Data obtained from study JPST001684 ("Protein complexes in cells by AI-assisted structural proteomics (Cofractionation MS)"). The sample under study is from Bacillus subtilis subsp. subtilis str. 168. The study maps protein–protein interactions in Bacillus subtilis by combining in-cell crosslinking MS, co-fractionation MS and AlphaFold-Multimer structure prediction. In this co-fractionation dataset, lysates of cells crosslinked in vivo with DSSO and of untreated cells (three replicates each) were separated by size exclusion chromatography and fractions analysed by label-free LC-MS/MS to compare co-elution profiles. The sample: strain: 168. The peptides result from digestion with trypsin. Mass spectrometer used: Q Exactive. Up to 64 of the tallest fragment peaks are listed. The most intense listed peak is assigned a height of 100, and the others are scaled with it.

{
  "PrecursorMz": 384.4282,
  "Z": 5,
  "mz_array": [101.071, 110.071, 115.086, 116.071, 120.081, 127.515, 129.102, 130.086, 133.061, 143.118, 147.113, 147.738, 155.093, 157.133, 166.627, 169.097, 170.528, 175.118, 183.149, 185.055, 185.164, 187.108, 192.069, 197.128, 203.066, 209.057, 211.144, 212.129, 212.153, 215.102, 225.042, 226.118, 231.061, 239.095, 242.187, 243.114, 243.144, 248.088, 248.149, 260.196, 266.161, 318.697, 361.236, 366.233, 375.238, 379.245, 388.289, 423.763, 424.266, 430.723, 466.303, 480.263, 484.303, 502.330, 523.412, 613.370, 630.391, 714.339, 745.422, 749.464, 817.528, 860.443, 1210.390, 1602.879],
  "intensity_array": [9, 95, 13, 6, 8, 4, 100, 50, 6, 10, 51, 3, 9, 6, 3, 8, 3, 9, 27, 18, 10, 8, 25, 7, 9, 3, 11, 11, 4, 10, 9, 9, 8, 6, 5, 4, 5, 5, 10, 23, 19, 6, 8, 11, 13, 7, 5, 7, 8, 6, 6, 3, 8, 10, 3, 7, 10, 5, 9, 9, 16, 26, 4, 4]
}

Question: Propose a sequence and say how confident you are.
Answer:
1. HKIEKLPLVDDQNKLK - confident, 99%

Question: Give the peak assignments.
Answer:
101.071,imm Q
110.071,imm H
129.102,y1-H2O
130.086,y1-NH3
147.113,y1
183.149,LP-CO internal
187.108,VD-CO internal
203.066,DD-CO internal
211.144,LP internal
215.102,VD internal
231.061,DD internal
242.187,y2-H2O
243.144,NK internal
248.149,b2-H2O
260.196,y2
266.161,b2
318.697,b5++
361.236,b3-H2O
366.233,b6-H2O++
375.238,b6++
379.245,b3
388.289,y3
423.763,b7++
430.723,y7++
480.263,y8++
502.330,y4
613.370,y5-NH3
630.391,y5
745.422,y6
749.464,b6
860.443,y7

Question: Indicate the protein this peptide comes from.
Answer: Inosine-5'-monophosphate dehydrogenase (guaB, P21879), residues 181 to 196.

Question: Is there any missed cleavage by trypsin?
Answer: Uncut after K2, K5 and K14; total 3.